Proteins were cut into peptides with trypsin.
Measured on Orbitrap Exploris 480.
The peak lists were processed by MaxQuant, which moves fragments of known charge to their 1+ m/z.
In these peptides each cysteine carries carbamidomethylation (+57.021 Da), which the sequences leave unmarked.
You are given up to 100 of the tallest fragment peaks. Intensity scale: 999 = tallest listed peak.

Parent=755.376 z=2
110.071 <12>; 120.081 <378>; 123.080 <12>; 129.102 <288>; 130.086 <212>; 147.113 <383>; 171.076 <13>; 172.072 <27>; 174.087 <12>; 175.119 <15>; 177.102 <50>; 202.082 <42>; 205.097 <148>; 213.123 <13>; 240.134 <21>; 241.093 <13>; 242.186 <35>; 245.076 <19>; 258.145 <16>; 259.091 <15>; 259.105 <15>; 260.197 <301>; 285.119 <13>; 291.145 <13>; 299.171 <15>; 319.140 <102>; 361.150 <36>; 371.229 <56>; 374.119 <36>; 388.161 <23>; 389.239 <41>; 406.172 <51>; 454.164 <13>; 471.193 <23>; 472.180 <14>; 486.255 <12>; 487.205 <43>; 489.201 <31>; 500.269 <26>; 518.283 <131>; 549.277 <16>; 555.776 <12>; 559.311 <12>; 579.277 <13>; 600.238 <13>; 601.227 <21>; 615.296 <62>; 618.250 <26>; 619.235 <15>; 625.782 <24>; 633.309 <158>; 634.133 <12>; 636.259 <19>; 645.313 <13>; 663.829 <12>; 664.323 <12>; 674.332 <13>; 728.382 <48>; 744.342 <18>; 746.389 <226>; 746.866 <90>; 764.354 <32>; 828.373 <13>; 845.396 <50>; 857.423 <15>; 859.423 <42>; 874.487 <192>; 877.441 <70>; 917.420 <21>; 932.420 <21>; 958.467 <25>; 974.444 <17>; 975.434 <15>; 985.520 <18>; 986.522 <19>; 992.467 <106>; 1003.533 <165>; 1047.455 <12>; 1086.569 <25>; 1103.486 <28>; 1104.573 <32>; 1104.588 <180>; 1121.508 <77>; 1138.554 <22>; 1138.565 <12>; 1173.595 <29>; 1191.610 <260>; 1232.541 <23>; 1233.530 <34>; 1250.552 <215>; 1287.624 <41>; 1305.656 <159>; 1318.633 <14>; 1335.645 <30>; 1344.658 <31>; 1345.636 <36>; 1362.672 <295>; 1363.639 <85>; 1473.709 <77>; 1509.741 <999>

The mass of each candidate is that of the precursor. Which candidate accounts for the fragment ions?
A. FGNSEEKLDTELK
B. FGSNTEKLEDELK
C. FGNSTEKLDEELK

Answer: C (FGNSTEKLDEELK). Matches (b and y ions) = 14 for A, 19 for B and 23 for C.

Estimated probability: 0.99
Ion assignments:
- 120.081: immonium F
- 129.102: y1-H2O
- 130.086: y1-NH3
- 147.113: y1
- 172.072: internal-GN
- 174.087: internal-NS-CO
- 177.102: a2
- 202.082: internal-NS
- 205.097: b2
- 240.134: internal-EK-H2O
- 241.093: internal-GNS-H2O
- 242.186: y2-H2O
- 245.076: internal-DE
- 258.145: internal-EK
- 259.091: internal-EE
- 259.105: internal-GNS
- 260.197: y2
- 291.145: a3
- 319.140: b3
- 371.229: y3-H2O
- 374.119: internal-DEE
- 388.161: b4-H2O
- 389.239: y3
- 406.172: b4
- 486.255: internal-EKLD
- 487.205: internal-LDEE
- 500.269: y4-H2O
- 518.283: y4
- 615.296: y5-H2O
- 618.250: b6-H2O
- 619.235: b6-NH3
- 625.782: b11(2+)
- 633.309: y5
- 636.259: b6
- 728.382: y6-H2O
- 746.389: y6
- 746.866: p-NH3(2+)
- 764.354: b7
- 859.423: b8-H2O
- 874.487: y7
- 877.441: b8
- 975.434: b9-NH3
- 985.520: y8-H2O
- 986.522: y8-H2O isotope
- 992.467: b9
- 1003.533: y8
- 1086.569: y9-H2O
- 1104.573: y9
- 1121.508: b10
- 1173.595: y10-H2O
- 1191.610: y10
- 1232.541: b11-H2O
- 1233.530: b11-NH3
- 1250.552: b11
- 1305.656: y11
- 1335.645: a12
- 1344.658: y12-H2O
- 1345.636: b12-H2O
- 1362.672: y12
- 1363.639: b12
- 1509.741: p